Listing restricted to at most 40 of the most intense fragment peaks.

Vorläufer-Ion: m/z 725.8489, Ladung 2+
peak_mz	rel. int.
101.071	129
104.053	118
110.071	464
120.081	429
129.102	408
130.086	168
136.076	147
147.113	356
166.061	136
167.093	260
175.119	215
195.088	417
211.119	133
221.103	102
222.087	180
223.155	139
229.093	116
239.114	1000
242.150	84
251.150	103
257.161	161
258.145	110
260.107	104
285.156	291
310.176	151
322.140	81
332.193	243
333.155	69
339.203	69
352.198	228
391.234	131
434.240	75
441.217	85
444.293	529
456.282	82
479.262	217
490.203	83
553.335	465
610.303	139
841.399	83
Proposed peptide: THLNNNFMFGQK (confidence 99%)
Modifications: none | Chemical formula: C64H95N19O18S | Order not fixed by the main ion series: T1-H2, N4-F7, G10-Q11
Ions assigned: Q immonium at 101.071; M immonium at 104.053; H immonium at 110.071; F immonium at 120.081; y1-H2O at 129.102; y1-NH3 at 130.086; y1 at 147.113; a2 at 211.119; b2-H2O at 221.103; int HL-CO at 223.155; int NN at 229.093; b2 at 239.114; int HL at 251.150; y2-H2O at 257.161; y2-NH3 at 258.145; y3 at 332.193; int FGQ at 333.155; b3 at 352.198; y4 at 479.262; int NNNF at 490.203; y5 at 610.303; b7 at 841.399

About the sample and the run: The specimen is from Homo sapiens. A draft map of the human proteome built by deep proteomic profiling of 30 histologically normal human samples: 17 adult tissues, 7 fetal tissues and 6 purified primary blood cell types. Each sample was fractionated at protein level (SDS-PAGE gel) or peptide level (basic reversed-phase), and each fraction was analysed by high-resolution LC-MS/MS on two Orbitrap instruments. Conditions of this sample: clinical group: histologically normal; time: adult; material: monocytes; extract: basic reversed-phase peptide fractionation; method: basic reversed-phase fractionation, LTQ Orbitrap Velos; fraction: 16. Fragmentation used: HCD.